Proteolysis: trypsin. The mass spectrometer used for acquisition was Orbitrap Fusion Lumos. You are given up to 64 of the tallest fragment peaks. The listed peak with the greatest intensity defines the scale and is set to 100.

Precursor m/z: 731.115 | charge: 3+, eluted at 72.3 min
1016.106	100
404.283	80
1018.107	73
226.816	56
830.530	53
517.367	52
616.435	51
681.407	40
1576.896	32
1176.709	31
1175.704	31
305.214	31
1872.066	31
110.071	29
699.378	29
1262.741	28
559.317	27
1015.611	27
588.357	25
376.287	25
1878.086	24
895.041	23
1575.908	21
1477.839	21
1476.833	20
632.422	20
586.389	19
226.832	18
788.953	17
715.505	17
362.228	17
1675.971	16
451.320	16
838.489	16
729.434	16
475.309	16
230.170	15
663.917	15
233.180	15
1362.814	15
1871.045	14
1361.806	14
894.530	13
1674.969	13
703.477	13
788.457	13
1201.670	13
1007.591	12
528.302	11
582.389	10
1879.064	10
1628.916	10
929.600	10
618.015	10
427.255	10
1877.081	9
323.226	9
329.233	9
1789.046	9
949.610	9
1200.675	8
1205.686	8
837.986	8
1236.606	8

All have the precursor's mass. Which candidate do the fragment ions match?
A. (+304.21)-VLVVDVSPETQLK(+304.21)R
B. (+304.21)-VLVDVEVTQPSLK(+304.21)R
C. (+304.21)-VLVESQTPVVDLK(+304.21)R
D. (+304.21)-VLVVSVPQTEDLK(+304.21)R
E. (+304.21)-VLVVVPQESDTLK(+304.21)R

A; (+304.21)-VLVVDVSPETQLK(+304.21)R. The counts of b and y ions that match are 19 for A, 11 for B, 8 for C, 10 for D and 10 for E.

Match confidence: secure
Peaks accounted for: {"949.610": "y5+", "475.309": "y5++", "1175.704": "y7+", "588.357": "y7++", "1262.741": "y8+", "1361.806": "y9+", "681.407": "y9++", "1476.833": "y10+", "1575.908": "y11+", "788.457": "y11++", "1674.969": "y12+", "837.986": "y12++", "894.530": "y13++", "404.283": "b1+", "517.367": "b2+", "616.435": "b3+", "715.505": "b4+", "830.530": "b5+", "929.600": "b6+", "703.477": "y3-NH3+", "376.287": "a1+", "427.255": "internal LVVD", "305.214": "tag ion", "788.953": "y11++ iso1", "838.489": "y12++ iso1", "1176.709": "y7+ iso1", "1362.814": "y9+ iso1", "1477.839": "y10+ iso1", "1675.971": "y12+ iso1"}